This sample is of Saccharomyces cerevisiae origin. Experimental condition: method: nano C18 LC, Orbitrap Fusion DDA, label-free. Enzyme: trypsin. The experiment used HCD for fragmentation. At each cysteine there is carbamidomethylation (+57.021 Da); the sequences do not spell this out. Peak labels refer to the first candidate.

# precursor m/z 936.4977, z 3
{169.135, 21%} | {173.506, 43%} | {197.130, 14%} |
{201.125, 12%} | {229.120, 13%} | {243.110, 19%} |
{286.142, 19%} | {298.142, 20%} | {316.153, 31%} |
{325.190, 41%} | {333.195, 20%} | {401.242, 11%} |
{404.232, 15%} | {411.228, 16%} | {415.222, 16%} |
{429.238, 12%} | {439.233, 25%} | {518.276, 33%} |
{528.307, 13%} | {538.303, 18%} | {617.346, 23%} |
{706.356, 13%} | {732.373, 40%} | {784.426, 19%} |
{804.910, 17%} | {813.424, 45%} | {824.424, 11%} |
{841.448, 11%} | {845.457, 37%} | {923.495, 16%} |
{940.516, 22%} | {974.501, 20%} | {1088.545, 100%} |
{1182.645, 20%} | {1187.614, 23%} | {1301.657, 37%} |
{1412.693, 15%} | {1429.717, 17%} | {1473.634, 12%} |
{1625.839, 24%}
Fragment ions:
* 169.14 = internal PV-CO
* 197.13 = internal PV
* 201.13 = a2+
* 229.12 = b2+
* 243.11 = internal QN
* 298.14 = b3-H2O+
* 316.15 = b3+
* 325.19 = internal PVQ
* 333.20 = y2+
* 401.24 = a4+
* 404.23 = y3+
* 411.23 = b4-H2O+
* 415.22 = internal DSLV
* 429.24 = b4+
* 439.23 = internal PVQN
* 518.28 = y4+
* 528.31 = b5+
* 538.30 = internal PVQNV
* 617.35 = y5+
* 706.36 = y12-H2O++
* 732.37 = y6+
* 784.43 = b8+
* 804.91 = y14-NH3++
* 813.42 = y14++
* 824.42 = b9-NH3+
* 841.45 = b9+
* 845.46 = y7+
* 923.50 = b10-NH3+
* 940.52 = b10+
* 974.50 = y8+
* 1088.55 = y9+
* 1182.65 = b12+
* 1187.61 = y10+
* 1301.66 = y11+
* 1412.69 = y12-NH3+
* 1429.72 = y12+
* 1625.84 = y14+
Candidate: IDSLVANAGVLEPVQNVNEIDVNAWK [high, 99%]
Elemental formula: C124H199N33O41 | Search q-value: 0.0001 | From protein: Uncharacterized oxidoreductase YIR035C (YIR035C, P40579) | Residues: 79-104 | Order not fixed by the main ion series: I1-D2, A6-A8, L11-E12, P13-V14, W25-K26